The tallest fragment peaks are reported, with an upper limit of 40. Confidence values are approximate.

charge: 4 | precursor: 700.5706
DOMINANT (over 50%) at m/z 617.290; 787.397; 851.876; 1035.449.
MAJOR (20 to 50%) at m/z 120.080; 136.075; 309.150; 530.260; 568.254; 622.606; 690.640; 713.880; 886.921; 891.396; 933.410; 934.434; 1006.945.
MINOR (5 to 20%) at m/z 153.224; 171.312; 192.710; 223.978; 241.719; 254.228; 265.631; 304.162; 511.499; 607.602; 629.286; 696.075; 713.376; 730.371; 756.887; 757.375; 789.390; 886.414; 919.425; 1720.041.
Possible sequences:
#1 ERVEDFDHTSRESNYFGLSPEER, 90%
Formula: C119H175N35O44
Protein: OTU domain-containing protein 4 (OTUD4, Q01804)
Protein positions: 425-447
Taxon: Homo sapiens
Observed mass: 2798.253 Da
Order not fixed by the main ion series: E1-D5, F6-D7, T9-N14, P20-E21, E22-R23
Peak labels: 120.080 (imm. F), 136.075 (imm. Y), 265.631 (y4 2+), 304.162 (y2), 309.150 (y5 2+), 530.260 (y4), 568.254 (b14 3+), 617.290 (y5), 622.606 (b15 3+), 629.286 (b5), 690.640 (b17 3+), 696.075 (parent-H2O 4+), 730.371 (y6), 787.397 (y7), 851.876 (b14 2+), 886.414 (y15 2+), 886.921 (y15 2+ iso1), 891.396 (b7), 933.410 (b15 2+), 1006.945 (b16 2+), 1035.449 (b17 2+)

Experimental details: Sample organism: Homo sapiens. Experimental condition: strain: HAP1; material: cells; genotype: ADO knockout, transfected with JUNB-FLAG plasmid; health: chronic myelogenous leukemia derived cell line; treatment: non-targeting control siRNA; dose: 25 nM siRNA; medium: IMDM; extract: JUNB-FLAG immunoprecipitation (Flag-Trap), Arg-C digest. The peptide ions were fragmented by HCD; the mass spectrometer was Orbitrap Eclipse.